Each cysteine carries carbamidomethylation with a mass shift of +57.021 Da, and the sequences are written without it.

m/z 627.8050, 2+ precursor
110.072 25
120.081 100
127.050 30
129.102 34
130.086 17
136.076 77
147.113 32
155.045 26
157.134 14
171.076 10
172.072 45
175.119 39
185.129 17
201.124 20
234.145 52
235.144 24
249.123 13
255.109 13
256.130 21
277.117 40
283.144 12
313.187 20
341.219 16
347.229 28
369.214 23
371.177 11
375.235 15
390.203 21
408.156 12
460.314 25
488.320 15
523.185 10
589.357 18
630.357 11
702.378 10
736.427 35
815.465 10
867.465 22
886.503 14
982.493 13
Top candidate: GNTDMFELLSK (near certain)
Modifications: none | Chemical formula: C54H87N13O19S | Theoretical neutral mass: 1253.5962 Da | Precursor error: -0.6 ppm | Matched intensity: 58% | Cleavages seen: 9 of 10 | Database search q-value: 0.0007 | Protein's organism: Spodoptera frugiperda | Order not fixed by the main ion series: G1-N2
Peak identities: F immonium at 120.081, y2 at 234.145, b2 at 172.072, int FE at 277.117, y6 at 736.427, y1-18 at 129.102, y1 at 147.113, y3 at 347.229, b2-17 at 155.045, y4 at 460.314, y7 at 867.465, int FEL at 390.203, int LS at 201.124, y5 at 589.357, y1-17 at 130.086, int FE-28 at 249.123, y8 at 982.493, b3-18 at 255.109, int MFE at 408.156, int DMFE at 523.185

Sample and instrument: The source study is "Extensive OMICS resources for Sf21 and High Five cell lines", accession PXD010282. The study's record names Spodoptera frugiperda and Trichoplusia ni. Digested with trypsin. Fragment peaks have been charge-reduced to 1+ wherever their charge could be determined.